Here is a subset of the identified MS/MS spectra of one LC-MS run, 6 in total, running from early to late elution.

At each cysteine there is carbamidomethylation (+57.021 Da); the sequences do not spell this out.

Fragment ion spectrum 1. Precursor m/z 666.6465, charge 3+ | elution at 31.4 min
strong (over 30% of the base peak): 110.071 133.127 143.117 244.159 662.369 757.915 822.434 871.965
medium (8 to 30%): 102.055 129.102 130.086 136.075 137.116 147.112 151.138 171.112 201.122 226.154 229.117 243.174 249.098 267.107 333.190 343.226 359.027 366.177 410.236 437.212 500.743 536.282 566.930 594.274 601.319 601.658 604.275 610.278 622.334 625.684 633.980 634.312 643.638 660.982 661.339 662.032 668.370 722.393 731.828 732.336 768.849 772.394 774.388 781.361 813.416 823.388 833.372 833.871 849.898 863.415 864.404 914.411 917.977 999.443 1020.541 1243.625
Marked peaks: y(1)+ = 147.112, y(2)+ = 333.190, y(7)+ = 863.415, y(8)++ = 500.743, y(12)++ = 731.828, y(13)++ = 781.361, y(14)++ = 849.898, y(14)+++ = 566.930, y(15)++ = 914.411, b(2)+ = 171.112, b(4)+ = 437.212, b(5)+ = 536.282, b(14)++ = 768.849, b(15)++ = 833.372, y(1)-H2O+ = 129.102, y(1)-NH3+ = 130.086, a(2)+ = 143.117, internal VEH = 366.177, Imm-E = 102.055, Imm-H = 110.071, y(12)++ isotope = 732.336, b(15)++ isotope = 833.871
Suggested sequence: AVEHVFEGEHGTKDEWK, probability 0.99
Matched intensity: 34%
Backbone bonds with an ion: 9 of 16

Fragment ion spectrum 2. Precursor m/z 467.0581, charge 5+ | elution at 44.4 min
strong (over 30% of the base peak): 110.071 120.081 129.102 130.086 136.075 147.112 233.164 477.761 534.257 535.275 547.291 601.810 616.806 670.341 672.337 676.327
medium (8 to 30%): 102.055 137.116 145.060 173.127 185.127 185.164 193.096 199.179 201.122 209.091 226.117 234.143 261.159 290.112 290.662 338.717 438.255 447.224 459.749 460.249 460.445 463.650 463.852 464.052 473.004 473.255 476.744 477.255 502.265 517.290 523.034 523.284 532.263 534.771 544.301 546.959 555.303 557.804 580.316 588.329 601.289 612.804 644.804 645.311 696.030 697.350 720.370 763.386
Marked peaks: y(1)+ = 147.112, y(10)++ = 544.301, y(11)++ = 601.810, y(12)++ = 670.341, y(12)+++ = 447.224, y(14)++ = 763.386, y(15)+++ = 546.959, b(5)+ = 580.316, b(5)++ = 290.662, b(19)+++ = 696.030, y(1)-H2O+ = 129.102, y(1)-NH3+ = 130.086, b(2)-NH3+ = 226.117, b(8)-H2O++ = 438.255, prec-NH3^5 = 463.650, Imm-E = 102.055, Imm-H = 110.071, prec-NH3^5 isotope = 463.852, prec-NH3^5 2nd isotope = 464.052, y(15)+++ isotope = 547.291
Suggested sequence: NKVTHILSVHDSARPMLEGVK, probability 0.90
Matched intensity: 37%
Backbone bonds with an ion: 8 of 20

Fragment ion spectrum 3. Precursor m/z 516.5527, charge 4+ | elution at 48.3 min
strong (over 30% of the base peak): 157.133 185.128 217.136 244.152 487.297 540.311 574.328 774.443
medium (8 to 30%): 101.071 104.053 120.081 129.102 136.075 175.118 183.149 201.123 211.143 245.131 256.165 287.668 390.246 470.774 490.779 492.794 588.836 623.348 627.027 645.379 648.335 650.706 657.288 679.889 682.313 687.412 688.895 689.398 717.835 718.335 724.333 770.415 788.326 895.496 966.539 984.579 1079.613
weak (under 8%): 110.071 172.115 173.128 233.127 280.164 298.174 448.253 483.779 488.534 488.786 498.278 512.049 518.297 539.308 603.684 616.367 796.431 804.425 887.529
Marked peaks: y(1)+ = 175.118, y(3)+ = 390.246, y(4)+ = 487.297, y(4)++ = 244.152, y(5)+ = 574.328, y(5)++ = 287.668, y(6)+ = 687.412, y(7)+ = 774.443, y(8)+ = 887.529, y(9)+ = 984.579, y(9)++ = 492.794, y(17)+++ = 627.027, y(18)+++ = 650.706, b(2)+ = 185.128, b(3)+ = 256.165, b(9)++ = 490.779, b(10)+ = 1079.613, b(10)++ = 540.311, b(11)++ = 588.836, b(12)++ = 645.379, b(13)++ = 688.895, b(13)-H2O++ = 679.889, a(2)+ = 157.133, prec-H2O++++ = 512.049, internal LS-CO = 173.128, internal PL-CO = 183.149, internal LS = 201.123, internal PL = 211.143, internal PLS-H2O = 280.164, internal PLS = 298.174, b(13)++ isotope = 689.398
Suggested sequence: LAALKRPDDVPLSLSPSKR, probability 0.99
Matched intensity: 67%
Backbone bonds with an ion: 12 of 18

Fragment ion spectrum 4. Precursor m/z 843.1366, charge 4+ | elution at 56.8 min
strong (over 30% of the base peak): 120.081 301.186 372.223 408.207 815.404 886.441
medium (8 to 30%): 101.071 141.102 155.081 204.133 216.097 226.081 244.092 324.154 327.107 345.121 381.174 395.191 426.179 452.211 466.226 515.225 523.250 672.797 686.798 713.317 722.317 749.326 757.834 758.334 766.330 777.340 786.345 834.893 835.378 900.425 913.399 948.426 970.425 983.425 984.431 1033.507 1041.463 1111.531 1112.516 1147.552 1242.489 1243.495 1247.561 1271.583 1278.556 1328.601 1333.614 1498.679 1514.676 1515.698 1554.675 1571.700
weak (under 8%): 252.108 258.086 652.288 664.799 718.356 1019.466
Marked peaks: y(2)+ = 204.133, y(3)+ = 301.186, y(4)+ = 372.223, y(7)+ = 718.356, y(8)+ = 815.404, y(8)++ = 408.207, y(9)+ = 886.441, y(10)+ = 1033.507, y(11)+ = 1147.552, y(13)+ = 1333.614, b(2)+ = 244.092, b(13)++ = 686.798, b(14)++ = 722.317, b(15)+ = 1514.676, b(15)++ = 757.834, b(16)+ = 1571.700, b(16)++ = 786.345, b(2)-H2O+ = 226.081, b(12)-NH3+ = 1242.489, b(14)-H2O++ = 713.317, b(15)-NH3++ = 749.326, b(16)-NH3+ = 1554.675, b(16)-H2O++ = 777.340, a(1)+ = 101.071, a(2)+ = 216.097, internal PG = 155.081, internal PPE = 324.154, internal PCS = 345.121, internal GPPE = 381.174, internal PPEA = 395.191, internal PPEAA = 466.226, internal PCSVA = 515.225, internal PPEAAG = 523.250, Imm-F = 120.081, b(15)++ isotope = 758.334, b(12)-NH3+ isotope = 1243.495
Suggested sequence: QDPGTDRTEDSGLAAGPPEAAGENFAPCSVAPGK, probability 0.90
Matched intensity: 73%
Backbone bonds with an ion: 14 of 33

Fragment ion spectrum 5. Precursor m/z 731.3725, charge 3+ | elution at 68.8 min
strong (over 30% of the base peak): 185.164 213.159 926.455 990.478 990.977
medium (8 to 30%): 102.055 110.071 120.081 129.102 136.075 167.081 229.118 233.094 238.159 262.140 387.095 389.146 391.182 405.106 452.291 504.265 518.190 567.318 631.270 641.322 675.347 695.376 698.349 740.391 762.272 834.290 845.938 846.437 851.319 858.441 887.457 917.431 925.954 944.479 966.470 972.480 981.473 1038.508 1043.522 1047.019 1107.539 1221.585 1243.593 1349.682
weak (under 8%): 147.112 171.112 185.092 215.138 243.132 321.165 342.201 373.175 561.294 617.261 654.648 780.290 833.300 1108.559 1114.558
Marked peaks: y(1)+ = 147.112, y(2)+ = 262.140, y(3)+ = 391.182, y(4)+ = 504.265, y(5)+ = 641.322, y(5)++ = 321.165, y(6)+ = 740.391, y(7)+ = 887.457, y(8)+ = 944.479, y(9)+ = 1107.539, y(10)+ = 1221.585, y(11)+ = 1349.682, y(11)++ = 675.347, y(14)++ = 845.938, y(15)++ = 925.954, y(16)++ = 990.478, y(17)++ = 1047.019, y(17)+++ = 698.349, b(2)+ = 213.159, b(3)+ = 342.201, b(5)+ = 617.261, y(1)-H2O+ = 129.102, y(3)-H2O+ = 373.175, y(16)-H2O++ = 981.473, y(17)-NH3++ = 1038.508, a(2)+ = 185.164, internal LE-CO = 215.138, internal DI = 229.118, internal LE = 243.132, internal ECD-H2O = 387.095, internal CDI = 389.146, internal ECD = 405.106, internal LECD = 518.190, Imm-E = 102.055, Imm-H = 110.071, Imm-F = 120.081, Imm-Y = 136.075, y(14)++ isotope = 846.437, y(15)++ isotope = 926.455, y(16)++ isotope = 990.977
Suggested sequence: VLECDIIKNYGFVHIEDK, probability 0.99
Matched intensity: 75%
Backbone bonds with an ion: 16 of 17

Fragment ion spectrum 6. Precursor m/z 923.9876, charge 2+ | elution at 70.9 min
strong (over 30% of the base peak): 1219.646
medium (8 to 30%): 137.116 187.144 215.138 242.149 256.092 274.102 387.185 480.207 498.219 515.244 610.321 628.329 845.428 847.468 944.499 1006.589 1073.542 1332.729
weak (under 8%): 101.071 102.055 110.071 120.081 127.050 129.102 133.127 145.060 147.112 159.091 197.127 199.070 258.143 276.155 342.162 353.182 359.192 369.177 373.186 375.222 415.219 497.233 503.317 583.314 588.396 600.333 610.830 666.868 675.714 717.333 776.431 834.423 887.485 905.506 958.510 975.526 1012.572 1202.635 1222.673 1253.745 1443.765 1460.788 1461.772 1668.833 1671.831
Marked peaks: y(1)+ = 147.112, y(2)+ = 276.155, y(3)+ = 375.222, y(4)+ = 503.317, y(6)+ = 776.431, y(7)+ = 847.468, y(8)+ = 975.526, y(10)+ = 1219.646, y(10)++ = 610.321, y(11)+ = 1332.729, y(11)++ = 666.868, y(12)+ = 1460.788, b(2)+ = 145.060, b(3)+ = 274.102, b(4)+ = 387.185, b(5)+ = 515.244, b(6)+ = 628.329, y(1)-H2O+ = 129.102, y(2)-H2O+ = 258.143, y(12)-NH3+ = 1443.765, b(2)-H2O+ = 127.050, b(3)-H2O+ = 256.092, b(4)-H2O+ = 369.177, b(5)-H2O+ = 497.233, b(5)-NH3+ = 498.219, a(4)+ = 359.192, a(6)+ = 600.333, internal LQ = 242.149, internal PFQ = 373.186, internal PFQACL = 717.333, Imm-Q = 101.071, Imm-E = 102.055, Imm-F = 120.081
Suggested sequence: GSELQLPFQACLKVEK, probability 0.99
Matched intensity: 66%
Backbone bonds with an ion: 12 of 15

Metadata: The sample is from Homo sapiens. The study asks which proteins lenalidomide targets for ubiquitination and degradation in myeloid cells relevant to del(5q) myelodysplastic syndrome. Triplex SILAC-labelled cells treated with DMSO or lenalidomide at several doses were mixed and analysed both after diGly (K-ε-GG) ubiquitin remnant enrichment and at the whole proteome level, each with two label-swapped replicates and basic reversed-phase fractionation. Conditions of this sample: extract: whole proteome; method: triplex SILAC (light/medium/heavy), basic reversed-phase fractionation, Q Exactive; silac mix: light lenalidomide 1 uM, medium lenalidomide 10 uM, heavy DMSO; fraction: 16. Proteolysis: trypsin. Fragmentation mode: HCD.